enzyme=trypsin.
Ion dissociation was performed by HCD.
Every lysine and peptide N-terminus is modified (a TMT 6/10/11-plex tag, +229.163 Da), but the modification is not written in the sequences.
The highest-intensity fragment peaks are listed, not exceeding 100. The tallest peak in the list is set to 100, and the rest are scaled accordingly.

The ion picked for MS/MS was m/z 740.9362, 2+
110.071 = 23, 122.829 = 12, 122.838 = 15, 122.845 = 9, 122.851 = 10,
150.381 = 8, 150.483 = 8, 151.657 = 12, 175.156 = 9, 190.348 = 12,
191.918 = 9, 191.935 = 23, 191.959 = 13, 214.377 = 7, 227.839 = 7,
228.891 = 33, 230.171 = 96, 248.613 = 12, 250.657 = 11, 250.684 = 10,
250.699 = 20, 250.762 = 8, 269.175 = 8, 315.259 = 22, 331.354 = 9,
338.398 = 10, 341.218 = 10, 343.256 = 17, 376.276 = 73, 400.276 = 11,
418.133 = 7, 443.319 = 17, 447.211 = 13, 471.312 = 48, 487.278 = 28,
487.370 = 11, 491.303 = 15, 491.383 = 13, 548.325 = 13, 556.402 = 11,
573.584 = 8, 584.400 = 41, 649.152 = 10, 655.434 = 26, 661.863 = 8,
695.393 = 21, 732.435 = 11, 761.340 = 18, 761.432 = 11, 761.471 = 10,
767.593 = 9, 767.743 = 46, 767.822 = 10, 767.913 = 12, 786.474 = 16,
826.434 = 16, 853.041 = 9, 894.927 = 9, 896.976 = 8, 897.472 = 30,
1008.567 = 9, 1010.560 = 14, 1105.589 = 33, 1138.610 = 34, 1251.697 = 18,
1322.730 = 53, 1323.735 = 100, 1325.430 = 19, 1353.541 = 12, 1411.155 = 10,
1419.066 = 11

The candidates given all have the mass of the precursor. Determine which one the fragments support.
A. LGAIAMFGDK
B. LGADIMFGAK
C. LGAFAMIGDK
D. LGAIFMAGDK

Best fit: A
b and y ions matched to peaks: 15 for A, 7 for B, 9 for C and 11 for D.

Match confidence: almost certain, 99%
Fragment annotation: 230.171 = intact tag; 376.276 = y1; 471.312 = b3; 584.400 = b4; 1138.610 = y9; 1105.589 = b9; 897.472 = y6; 655.434 = b5; 315.259 = a1; 695.393 = y4; 343.256 = b1; 443.319 = a3; 826.434 = y5; 786.474 = b6; 491.303 = y2; 1010.560 = y7; 548.325 = y3; 556.402 = a4; 400.276 = b2